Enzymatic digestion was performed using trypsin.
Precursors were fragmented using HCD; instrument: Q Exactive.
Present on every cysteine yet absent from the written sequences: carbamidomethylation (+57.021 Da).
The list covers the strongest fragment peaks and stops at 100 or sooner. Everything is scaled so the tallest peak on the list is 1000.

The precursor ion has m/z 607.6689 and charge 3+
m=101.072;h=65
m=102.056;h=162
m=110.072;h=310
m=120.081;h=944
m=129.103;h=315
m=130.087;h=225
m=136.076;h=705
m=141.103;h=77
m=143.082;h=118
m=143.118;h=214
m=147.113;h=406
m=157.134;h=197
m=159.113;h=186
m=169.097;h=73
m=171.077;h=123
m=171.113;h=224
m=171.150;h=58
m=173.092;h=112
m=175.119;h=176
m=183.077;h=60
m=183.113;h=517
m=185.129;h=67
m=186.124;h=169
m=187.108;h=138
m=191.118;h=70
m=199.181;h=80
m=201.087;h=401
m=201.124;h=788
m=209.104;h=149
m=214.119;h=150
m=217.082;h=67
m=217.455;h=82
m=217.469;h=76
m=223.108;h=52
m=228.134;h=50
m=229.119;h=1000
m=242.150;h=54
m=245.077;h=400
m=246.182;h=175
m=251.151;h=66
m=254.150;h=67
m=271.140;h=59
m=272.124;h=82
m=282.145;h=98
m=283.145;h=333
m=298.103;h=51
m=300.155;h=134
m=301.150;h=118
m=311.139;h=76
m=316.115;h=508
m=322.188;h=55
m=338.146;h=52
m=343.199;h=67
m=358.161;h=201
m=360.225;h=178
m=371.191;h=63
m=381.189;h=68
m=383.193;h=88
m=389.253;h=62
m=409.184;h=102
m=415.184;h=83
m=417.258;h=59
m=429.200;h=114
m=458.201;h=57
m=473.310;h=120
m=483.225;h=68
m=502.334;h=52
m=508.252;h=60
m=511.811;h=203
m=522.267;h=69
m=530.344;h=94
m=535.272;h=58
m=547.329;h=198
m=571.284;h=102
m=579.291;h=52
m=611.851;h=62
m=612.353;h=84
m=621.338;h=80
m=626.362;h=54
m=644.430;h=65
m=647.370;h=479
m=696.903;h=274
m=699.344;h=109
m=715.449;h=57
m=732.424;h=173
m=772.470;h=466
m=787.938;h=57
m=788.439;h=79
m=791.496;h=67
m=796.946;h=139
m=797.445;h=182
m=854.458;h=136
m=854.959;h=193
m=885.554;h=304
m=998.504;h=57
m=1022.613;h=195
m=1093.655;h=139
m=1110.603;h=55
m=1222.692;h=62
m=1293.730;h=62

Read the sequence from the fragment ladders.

The neutral mass is 1819.985 Da for the 3+ precursor at m/z 607.6689.

y-ion series, C-terminus onward, starting at 19.018 (water plus a proton):
y1 147.113: +128.095 = K
y2 246.182: +99.069 = V
y3 360.225: +114.043 = N
y4 473.310: +113.085 = L/I
y(n) 715.449: +242.139 = a gap that fits E + L/I, or K + N (order open)
y(n) 772.470: +57.021 = G
y(n) 885.554: +113.084 = L/I
y(n) 1022.613: +137.059 = H
y(n) 1093.655: +71.042 = A
y(n) 1222.692: +129.037 = E
y(n) 1293.730: +71.038 = A
Last y ion to whole peptide (MH+): 527.26 = a stretch of undetermined residues

Stepping through the b ions from the N-terminus, beginning from a proton (1.007):
b2 229.119: +228.112 = a gap that fits D + L/I, or E + V, or M + P (order open)
b3 358.161: +129.042 = E
b4 429.200: +71.039 = A

b 429.200 plus y 1293.730 differs from the neutral mass plus two protons by 99.07 = V

So far the sequence reads (228.112 Da)EAVAEAHLG(242.139 Da)LNVK, with masses in place of the unread parts. Each L may be isoleucine.

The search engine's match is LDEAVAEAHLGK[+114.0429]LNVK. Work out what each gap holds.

- LD: calculated 228.111, observed 228.112
- K[+114.0429]: calculated 242.138, observed 242.139
Whole peptide: calculated 1819.979 Da, measured 1819.985.

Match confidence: almost certain, 99%
Identified fragments: y1 +K = 147.11, y2 +V = 246.18, y3 +N = 360.23, y4 +L = 473.31, y5 +K[+114.0429] = 715.45, y6 +G = 772.47, y7 +L = 885.55, y8 +H = 1022.61, y8^2 = 511.81, y9 +A = 1093.66, y9^2 = 547.33, y10 +E = 1222.69, y10^2 = 611.85, y11 +A = 1293.73, y11^2 = 647.37, y12^2 +V = 696.90, y13^2 +A = 732.42, y14^2 +E = 796.95, y15^2 +D = 854.46, b2 +LD = 229.12, b3 +E = 358.16, b4 +A = 429.20, y1-H2O = 129.10, y1-NH3 = 130.09, y3-NH3 = 343.20, y14-H2O^2 = 787.94, a2 = 201.12, int. AVA = 242.15, int. AEA = 272.12, int. EAV-H2O = 282.15, int. DEA-H2O = 298.10, int. EAV = 300.16, int. DEA = 316.12, int. AHL = 322.19, int. EAH = 338.15, int. EAVA = 371.19, int. AEAH = 409.18, int. DEAV = 415.18, imm(E) = 102.06, imm(H) = 110.07, y10^2 isotope = 612.35, y14-H2O^2 isotope = 788.44, y14^2 isotope = 797.45, y15^2 isotope = 854.96